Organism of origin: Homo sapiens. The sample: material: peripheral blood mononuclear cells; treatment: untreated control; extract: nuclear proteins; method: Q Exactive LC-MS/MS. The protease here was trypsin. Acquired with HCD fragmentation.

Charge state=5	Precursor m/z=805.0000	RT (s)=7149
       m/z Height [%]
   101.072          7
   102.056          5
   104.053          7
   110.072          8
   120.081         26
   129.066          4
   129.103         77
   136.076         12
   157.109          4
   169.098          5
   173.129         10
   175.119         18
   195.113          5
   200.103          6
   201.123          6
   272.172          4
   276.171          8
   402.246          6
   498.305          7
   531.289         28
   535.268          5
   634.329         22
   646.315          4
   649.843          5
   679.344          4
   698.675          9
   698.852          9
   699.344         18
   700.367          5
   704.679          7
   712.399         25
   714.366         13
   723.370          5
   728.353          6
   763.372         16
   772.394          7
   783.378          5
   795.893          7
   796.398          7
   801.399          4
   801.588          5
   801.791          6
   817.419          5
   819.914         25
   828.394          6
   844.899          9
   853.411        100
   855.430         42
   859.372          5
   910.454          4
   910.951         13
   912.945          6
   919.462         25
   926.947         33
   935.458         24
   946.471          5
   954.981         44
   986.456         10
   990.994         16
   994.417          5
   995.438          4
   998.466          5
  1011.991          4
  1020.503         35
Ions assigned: 175.119: y_1 +R, 402.246: y_3 +QV, 531.289: y_4 +E, 646.315: y_5 +D, 783.378: y_6 +H, 998.466: y_8 +SQ, 634.329: y_10²⁺ +LR, 698.852: y_11²⁺ +E, 763.372: y_12²⁺ +E, 819.914: y_13²⁺ +L, 855.430: y_14²⁺ +A, 919.462: y_15²⁺ +Q, 954.981: y_16²⁺ +A, 1020.503: y_17²⁺ +M, 723.370: y_18³⁺ +K, 772.394: y_19³⁺ +F, 498.305: b_4, 712.399: b_6 +VD, 649.843: b_11²⁺, 714.366: b_12²⁺ +E, 795.893: b_13²⁺ +Y, 853.411: b_14²⁺ +D, 926.947: b_15²⁺ +F, 990.994: b_16²⁺ +K, 704.679: b_17³⁺ +M, 728.353: b_18³⁺ +A, 157.109: y_1-H2O, 910.454: y_15-H2O²⁺, 910.951: y_15-NH3²⁺, 946.471: y_16-NH3²⁺, 1011.991: y_17-NH3²⁺, 844.899: b_14-NH3²⁺, 801.399: parent-NH3⁵⁺, 200.103: int. AQ, 276.171: int. FK, 101.072: immonium Q, 102.056: immonium E, 104.053: immonium M, 110.072: immonium H, 120.081: immonium F, 136.076: immonium Y, 796.398: b_13²⁺+i
Likeliest peptide: RLVEVDSSRQQEYDFKMAQALEELRSQHDEQVR via the M+1 peak
Match confidence: 90%
Modifications: none
Monoisotopic mass: 4018.9555 Da
Share of listed intensity explained: 74%
Bond coverage: 21 of 32
Organism: Homo sapiens
Residues the ladder does not order: R1-E4, V5-D6, S7-Q11, L24-R25, S26-Q27, Q31-V32